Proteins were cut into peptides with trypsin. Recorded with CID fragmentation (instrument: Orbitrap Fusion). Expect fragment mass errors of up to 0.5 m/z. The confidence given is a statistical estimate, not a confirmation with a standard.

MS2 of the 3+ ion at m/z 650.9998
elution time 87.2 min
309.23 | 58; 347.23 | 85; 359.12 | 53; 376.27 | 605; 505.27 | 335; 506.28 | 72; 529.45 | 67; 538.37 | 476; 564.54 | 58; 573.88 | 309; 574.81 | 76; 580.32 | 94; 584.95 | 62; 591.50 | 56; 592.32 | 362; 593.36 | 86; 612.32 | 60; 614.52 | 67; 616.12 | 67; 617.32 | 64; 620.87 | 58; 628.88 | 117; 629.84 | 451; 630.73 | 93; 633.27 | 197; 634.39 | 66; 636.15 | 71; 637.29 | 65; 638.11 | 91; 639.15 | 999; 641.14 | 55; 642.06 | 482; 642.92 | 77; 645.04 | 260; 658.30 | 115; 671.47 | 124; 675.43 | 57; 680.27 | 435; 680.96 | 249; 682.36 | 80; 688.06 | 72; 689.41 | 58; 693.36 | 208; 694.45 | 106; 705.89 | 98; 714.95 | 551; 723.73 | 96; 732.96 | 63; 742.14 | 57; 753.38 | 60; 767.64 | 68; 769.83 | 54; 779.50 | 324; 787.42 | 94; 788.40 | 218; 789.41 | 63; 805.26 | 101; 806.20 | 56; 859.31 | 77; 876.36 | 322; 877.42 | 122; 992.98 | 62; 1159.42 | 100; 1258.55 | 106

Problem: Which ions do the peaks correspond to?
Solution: 376.27 y1 +K[TMT6plex], 505.27 y2 +E, 592.32 y3 +S, 693.36 y4 +T, 347.23 y4(2+), 538.37 y8(2+), 573.88 y9(2+) +A, 658.30 b6, 805.26 b7 +F, 876.36 b8 +A, 1159.42 b11 +PAD, 580.32 b11(2+), 1258.55 b12 +V, 629.84 b12(2+), 680.27 b13(2+) +T, 723.73 b14(2+) +S, 788.40 b15(2+) +E, 359.12 y1-NH3, 675.43 y4-H2O, 641.14 b6-NH3, 859.31 b8-NH3, 620.87 b12-H2O(2+), 671.47 b13-H2O(2+), 714.95 b14-H2O(2+), 779.50 b15-H2O(2+), 645.04 prec-H2O(3+), 506.28 y2 isotope, 593.36 y3 isotope, 694.45 y4 isotope, 806.20 b7 isotope, 877.42 b8 isotope

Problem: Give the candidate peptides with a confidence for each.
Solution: LGNNC[Carbamidomethyl]VFAPADVTSEK[TMT6plex] (firm, 99%)

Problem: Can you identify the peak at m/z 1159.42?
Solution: The ion at m/z 1159.42 is b11, corresponding to the first 11 residues (LGNNCVFAPAD), charge 1+.

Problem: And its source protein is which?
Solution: 3-hydroxyacyl-CoA dehydrogenase type-2 (HSD17B10, Q99714), residues 54 to 69.

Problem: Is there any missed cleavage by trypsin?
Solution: Missed cleavages: none.

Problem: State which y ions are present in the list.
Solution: y1, y2, y3, y4, y8 and y9.